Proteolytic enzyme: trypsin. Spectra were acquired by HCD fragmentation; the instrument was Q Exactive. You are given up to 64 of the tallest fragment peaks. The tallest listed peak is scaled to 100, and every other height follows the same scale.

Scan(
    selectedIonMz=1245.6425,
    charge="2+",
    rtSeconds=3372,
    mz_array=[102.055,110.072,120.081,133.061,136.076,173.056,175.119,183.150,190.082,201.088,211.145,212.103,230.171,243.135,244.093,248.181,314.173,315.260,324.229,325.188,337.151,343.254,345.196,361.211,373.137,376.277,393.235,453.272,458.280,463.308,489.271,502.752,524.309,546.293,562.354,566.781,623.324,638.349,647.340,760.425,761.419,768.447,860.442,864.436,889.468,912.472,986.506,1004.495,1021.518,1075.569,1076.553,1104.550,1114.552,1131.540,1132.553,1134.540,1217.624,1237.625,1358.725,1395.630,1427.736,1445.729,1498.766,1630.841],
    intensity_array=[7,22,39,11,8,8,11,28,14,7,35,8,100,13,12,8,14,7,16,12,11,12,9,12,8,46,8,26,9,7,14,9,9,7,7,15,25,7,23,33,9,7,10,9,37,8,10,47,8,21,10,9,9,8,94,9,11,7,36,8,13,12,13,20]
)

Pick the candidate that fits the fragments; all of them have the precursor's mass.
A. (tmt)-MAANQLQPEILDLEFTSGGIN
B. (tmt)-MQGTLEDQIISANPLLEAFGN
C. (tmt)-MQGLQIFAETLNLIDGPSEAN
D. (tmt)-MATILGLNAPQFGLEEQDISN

B ((tmt)-MQGTLEDQIISANPLLEAFGN).

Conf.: 99%
Peak annotations:
102.055 → immonium E
120.081 → immonium F
133.061 → y1
173.056 → y2-NH3
183.150 → internal-PL-CO
190.082 → y2
201.088 → internal-EA
211.145 → internal-PL
212.103 → internal-NP
230.171 → tag ion
243.135 → internal-LE
244.093 → internal-DQ
314.173 → internal-LEA
324.229 → internal-PLL
325.188 → internal-NPL
337.151 → y3
361.211 → b1
373.137 → internal-EDQ
453.272 → internal-PLLE
489.271 → b2
524.309 → internal-PLLEA
546.293 → b3
647.340 → b4
760.425 → b5
889.468 → b6
1004.495 → b7
1114.552 → b8-H2O
1132.553 → b8
1358.725 → b10
1427.736 → b11-H2O
1630.841 → b13